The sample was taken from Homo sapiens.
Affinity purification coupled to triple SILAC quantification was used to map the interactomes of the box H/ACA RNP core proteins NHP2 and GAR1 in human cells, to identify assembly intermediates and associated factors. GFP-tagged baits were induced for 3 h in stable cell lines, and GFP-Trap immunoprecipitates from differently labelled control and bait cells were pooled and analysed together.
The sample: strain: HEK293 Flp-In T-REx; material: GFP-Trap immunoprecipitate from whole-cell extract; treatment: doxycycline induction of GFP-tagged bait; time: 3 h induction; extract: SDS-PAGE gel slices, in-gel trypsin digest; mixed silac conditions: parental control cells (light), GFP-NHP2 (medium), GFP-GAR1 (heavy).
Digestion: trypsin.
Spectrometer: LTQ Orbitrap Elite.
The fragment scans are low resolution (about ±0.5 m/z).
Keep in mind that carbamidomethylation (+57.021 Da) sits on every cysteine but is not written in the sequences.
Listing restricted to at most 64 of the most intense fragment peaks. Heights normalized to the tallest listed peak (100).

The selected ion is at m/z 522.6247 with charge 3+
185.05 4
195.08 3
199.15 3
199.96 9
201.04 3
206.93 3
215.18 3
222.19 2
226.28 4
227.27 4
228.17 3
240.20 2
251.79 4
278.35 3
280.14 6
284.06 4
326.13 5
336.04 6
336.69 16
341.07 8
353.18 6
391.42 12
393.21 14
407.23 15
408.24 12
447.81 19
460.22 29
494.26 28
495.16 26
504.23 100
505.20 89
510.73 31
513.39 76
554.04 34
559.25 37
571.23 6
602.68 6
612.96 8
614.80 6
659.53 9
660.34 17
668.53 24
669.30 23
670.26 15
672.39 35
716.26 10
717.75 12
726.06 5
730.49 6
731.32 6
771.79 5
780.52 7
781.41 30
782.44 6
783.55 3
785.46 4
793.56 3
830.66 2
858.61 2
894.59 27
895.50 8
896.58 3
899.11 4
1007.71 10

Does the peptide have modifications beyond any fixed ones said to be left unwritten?
Yes, the peptide has a heavy SILAC label on R13.

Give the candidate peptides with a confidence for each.
LTDQLPLIIVCDR(+10)
Probability correct: 0.99

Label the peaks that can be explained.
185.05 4 n/a
195.08 3 n/a
199.15 3 n/a
199.96 9 n/a
201.04 3 n/a
206.93 3 n/a
215.18 3 b2
222.19 2 n/a
226.28 4 n/a
227.27 4 n/a
228.17 3 n/a
240.20 2 n/a
251.79 4 n/a
278.35 3 n/a
280.14 6 y4++
284.06 4 n/a
326.13 5 n/a
336.04 6 n/a
336.69 16 y5++
341.07 8 n/a
353.18 6 n/a
391.42 12 b7++
393.21 14 y6++
407.23 15 n/a
408.24 12 n/a
447.81 19 b8++
460.22 29 y3
494.26 28 n/a
495.16 26 n/a
504.23 100 b9++
505.20 89 n/a
510.73 31 n/a
513.39 76 n/a
554.04 34 b10++
559.25 37 y4
571.23 6 n/a
602.68 6 n/a
612.96 8 n/a
614.80 6 n/a
659.53 9 n/a
660.34 17 n/a
668.53 24 b6
669.30 23 n/a
670.26 15 n/a
672.39 35 y5
716.26 10 n/a
717.75 12 n/a
726.06 5 n/a
730.49 6 n/a
731.32 6 n/a
771.79 5 n/a
780.52 7 n/a
781.41 30 b7
782.44 6 b7 13C
783.55 3 n/a
785.46 4 y6
793.56 3 n/a
830.66 2 n/a
858.61 2 n/a
894.59 27 b8
895.50 8 b8 13C
896.58 3 n/a
899.11 4 n/a
1007.71 10 b9